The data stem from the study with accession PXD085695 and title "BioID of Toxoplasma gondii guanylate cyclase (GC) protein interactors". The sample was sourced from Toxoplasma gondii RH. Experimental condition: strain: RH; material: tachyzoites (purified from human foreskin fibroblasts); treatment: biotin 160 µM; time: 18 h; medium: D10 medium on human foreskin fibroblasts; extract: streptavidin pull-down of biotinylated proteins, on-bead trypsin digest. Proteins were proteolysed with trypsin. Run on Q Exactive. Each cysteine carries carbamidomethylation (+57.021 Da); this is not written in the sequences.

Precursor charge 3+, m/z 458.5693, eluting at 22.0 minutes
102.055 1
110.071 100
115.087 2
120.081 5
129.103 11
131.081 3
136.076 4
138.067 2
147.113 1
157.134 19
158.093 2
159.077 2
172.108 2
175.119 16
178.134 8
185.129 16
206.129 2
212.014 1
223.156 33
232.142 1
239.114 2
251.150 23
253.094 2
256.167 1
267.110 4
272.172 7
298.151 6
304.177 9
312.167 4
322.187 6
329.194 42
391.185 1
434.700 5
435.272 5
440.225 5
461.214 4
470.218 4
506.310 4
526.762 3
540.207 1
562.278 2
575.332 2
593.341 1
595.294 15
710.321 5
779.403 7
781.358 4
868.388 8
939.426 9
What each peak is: E immonium (102.055), H immonium (110.071), internal AS-CO (131.081), internal LA-CO (157.134), y1-NH3 (158.093), internal AS (159.077), y1 (175.119), internal LA (185.129), a2 (223.156), y2 (232.142), internal HE-CO (239.114), b2 (251.150), internal DH (253.094), internal ALA (256.167), internal HE (267.110), y5^2 (298.151), b3-H2O (304.177), y3-NH3 (312.167), b3 (322.187), y3 (329.194), y7^2 (391.185), y8^2 (434.700), b4 (435.272), y4-H2O (440.225), y9-H2O^2 (461.214), y9^2 (470.218), b5 (506.310), y10^2 (526.762), y11^2 (562.278), b6-H2O (575.332), b6 (593.341), y5 (595.294), y6 (710.321), b8 (779.403), y7 (781.358), y8 (868.388), y9 (939.426)
Interpretation: HLALASADHEPGR (prob. 0.99)
Modified residues: none | Formula: C58H92N20O19 | Error: +1.0 ppm | Matched intensity: 89% | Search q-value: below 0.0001 | Residues whose order the peaks leave open: H1-L2, H9-E10